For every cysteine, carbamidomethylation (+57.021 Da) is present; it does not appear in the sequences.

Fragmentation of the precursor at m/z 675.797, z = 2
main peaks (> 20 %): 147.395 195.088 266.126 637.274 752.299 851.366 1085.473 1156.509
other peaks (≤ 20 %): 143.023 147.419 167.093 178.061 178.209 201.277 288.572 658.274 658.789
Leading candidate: GHASFVN(deam)SCSGAR - probable, 90%
Cleavages seen: 5 of 12
Protein's organism: Trichoplusia ni
Stretches of unproven order: G1-H2, S4-F5, S8-R13
Marked peaks: y6 = 637.274; y7 = 752.299; y8 = 851.366; y10 = 1085.473; y11 = 1156.509; b2 = 195.088; b3 = 266.126; a2 = 167.093

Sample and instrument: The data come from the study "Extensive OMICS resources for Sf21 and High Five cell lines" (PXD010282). The study's record names Spodoptera frugiperda and Trichoplusia ni. Conditions of this sample: strain: High Five; material: cells; extract: tryptic peptides, high pH reversed-phase prefractionated; method: MaxQuant Andromeda peak list, HCD FTMS. Peptides were produced with trypsin as the protease. The software merged each recognised isotope cluster into one peak at charge 1.